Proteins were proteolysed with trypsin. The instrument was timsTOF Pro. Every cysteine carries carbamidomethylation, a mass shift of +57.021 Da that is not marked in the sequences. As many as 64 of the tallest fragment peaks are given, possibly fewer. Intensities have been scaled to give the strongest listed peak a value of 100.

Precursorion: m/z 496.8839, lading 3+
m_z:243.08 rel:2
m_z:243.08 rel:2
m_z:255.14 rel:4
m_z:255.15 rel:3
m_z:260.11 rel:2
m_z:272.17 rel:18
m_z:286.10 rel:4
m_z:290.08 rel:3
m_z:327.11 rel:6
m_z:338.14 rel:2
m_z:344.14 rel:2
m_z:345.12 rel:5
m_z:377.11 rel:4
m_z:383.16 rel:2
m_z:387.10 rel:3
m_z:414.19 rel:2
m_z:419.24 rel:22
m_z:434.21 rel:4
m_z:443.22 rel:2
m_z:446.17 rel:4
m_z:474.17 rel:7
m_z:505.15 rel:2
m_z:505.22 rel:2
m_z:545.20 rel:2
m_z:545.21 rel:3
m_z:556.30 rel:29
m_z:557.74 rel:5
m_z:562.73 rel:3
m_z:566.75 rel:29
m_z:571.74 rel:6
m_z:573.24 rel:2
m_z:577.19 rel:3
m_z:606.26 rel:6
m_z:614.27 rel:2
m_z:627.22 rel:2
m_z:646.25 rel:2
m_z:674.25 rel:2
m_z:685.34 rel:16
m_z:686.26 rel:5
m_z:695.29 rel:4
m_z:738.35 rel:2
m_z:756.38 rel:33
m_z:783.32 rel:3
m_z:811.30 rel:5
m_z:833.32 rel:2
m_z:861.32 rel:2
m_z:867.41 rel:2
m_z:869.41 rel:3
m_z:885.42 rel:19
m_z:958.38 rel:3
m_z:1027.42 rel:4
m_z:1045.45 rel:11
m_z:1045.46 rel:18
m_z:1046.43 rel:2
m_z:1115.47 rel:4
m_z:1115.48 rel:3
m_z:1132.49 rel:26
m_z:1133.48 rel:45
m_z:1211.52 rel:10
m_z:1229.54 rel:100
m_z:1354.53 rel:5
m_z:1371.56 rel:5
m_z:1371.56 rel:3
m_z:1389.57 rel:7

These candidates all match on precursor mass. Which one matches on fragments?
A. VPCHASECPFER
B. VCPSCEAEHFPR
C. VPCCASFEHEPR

Option B: VCPSCEAEHFPR. b and y ions matched in the spectrum: 4 for A, 14 for B and 5 for C.

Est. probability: 0.99
Peak labels:
255.15	y2-NH3
260.11	b2
272.17	y2
290.08	int. CE
419.24	y3
434.21	y7-H2O 2+
443.22	y7 2+
474.17	int. PSCE
505.15	int. CPSC
545.20	int. PSCEA
556.30	y4
557.74	y9-H2O 2+
566.75	y9 2+
606.26	y10-H2O 2+
674.25	int. PSCEAE
685.34	y5
695.29	y11 2+
756.38	y6
867.41	y7-H2O
885.42	y7
1045.45	y8
1115.47	y9-NH3
1132.49	y9
1211.52	y10-H2O
1229.54	y10
1371.56	y11-H2O
1389.57	y11